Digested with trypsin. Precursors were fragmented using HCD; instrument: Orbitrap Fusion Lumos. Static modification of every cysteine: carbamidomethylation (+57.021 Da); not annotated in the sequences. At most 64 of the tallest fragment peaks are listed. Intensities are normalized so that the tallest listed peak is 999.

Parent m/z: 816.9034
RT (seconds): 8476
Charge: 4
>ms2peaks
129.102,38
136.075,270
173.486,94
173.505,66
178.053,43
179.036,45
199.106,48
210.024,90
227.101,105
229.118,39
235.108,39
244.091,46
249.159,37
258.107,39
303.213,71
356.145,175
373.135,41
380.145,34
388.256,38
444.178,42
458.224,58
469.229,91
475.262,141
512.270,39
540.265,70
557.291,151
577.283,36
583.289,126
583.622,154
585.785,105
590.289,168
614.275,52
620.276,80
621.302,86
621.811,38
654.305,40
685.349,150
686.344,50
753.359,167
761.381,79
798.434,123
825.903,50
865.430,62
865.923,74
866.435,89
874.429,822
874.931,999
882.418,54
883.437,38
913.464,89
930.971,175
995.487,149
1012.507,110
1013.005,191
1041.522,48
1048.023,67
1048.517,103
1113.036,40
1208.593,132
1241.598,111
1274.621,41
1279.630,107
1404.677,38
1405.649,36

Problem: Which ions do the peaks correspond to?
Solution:
303.213  y2
475.262  y4
590.289  y5
753.359  y6
866.435  y7
995.487  y8
1208.593  y11
1279.630  y12
761.381  y14++
825.903  y15++
874.429  y16++
583.289  y16+++
930.971  y17++
1012.507  y18++
1048.023  y19++
458.224  b4
557.291  b5
685.349  b6
798.434  b7
913.464  b8
1041.522  b9
585.785  b10++
1241.598  b11
621.302  b11++
1404.677  b12
129.102  y1-H2O
865.430  y16-H2O++
865.923  y16-NH3++
227.101  b2-NH3
540.265  b5-NH3
1048.517  b19-H2O++
229.118  int. ID
235.108  int. AY
244.091  int. DQ
258.107  int. QE
356.145  int. PEE
373.135  int. DQE
469.229  int. LPEE
136.075  immonium Y
583.622  y16+++ iso1
874.931  y16++ iso1
1013.005  y18++ iso1

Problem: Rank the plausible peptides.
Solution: KDVDVQIDQEAYLPEEIAGGVEIYN[+0.9840]GDRK (confidence 99%)

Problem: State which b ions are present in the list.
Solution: b4, b5, b6, b7, b8, b9, b10, b11 and b12.

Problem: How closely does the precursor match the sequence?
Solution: theoretical_mz=816.9031; error=+0.3 ppm.

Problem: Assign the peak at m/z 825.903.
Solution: m/z 825.903 is labelled y15++, which refers to the last 15 residues (EEIAGGVEIYNGDRK), charge 2+.